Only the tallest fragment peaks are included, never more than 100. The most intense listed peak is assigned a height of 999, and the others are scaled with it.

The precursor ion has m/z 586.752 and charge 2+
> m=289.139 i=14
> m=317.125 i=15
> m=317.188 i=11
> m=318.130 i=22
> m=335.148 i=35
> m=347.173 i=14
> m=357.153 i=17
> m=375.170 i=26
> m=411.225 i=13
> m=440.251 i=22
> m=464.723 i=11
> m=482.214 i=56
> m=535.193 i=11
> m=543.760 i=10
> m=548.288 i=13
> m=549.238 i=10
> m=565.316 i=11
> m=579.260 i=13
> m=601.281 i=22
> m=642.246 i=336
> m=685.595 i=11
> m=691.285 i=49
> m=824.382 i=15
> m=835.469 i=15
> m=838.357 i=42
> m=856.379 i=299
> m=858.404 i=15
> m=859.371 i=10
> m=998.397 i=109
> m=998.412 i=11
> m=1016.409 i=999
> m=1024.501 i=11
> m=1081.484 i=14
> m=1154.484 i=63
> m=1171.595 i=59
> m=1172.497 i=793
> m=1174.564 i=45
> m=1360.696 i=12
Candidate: GVC(+57.02)K(+86.04)C(+57.02)FC(+57.02)R (confidence 0.90)
Modifications: carbamidomethylation on C3, hydroxyisobutyrylation on K4, carbamidomethylation on C5 and carbamidomethylation on C7; Calculated monoisotopic mass: 1171.4937 Da; Intensity explained: 85%; From protein: Calcium-regulated heat stable protein 1 (Carhsp1, Q9CR86); Protein positions: 66-73; Residues whose order the peaks leave open: G1-V2
Annotation: 335.148 (y2) | 482.214 (y3) | 642.246 (y4) | 856.379 (y5) | 1016.409 (y6) | 317.125 (b3) | 691.285 (b5) | 838.357 (b6) | 998.397 (b7) | 1172.497 (p) | 347.173 (internal C(+57.02)K(+86.04)-CO) | 375.170 (internal C(+57.02)K(+86.04))

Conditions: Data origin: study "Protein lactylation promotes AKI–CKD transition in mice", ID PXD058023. Organism: Mus musculus. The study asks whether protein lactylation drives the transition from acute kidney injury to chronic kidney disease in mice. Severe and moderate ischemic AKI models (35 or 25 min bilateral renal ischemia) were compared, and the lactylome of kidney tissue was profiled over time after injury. Protease for the digest: trypsin. The spectra were recorded on timsTOF Pro. Charge deconvolution was applied to those fragments whose charge was readable.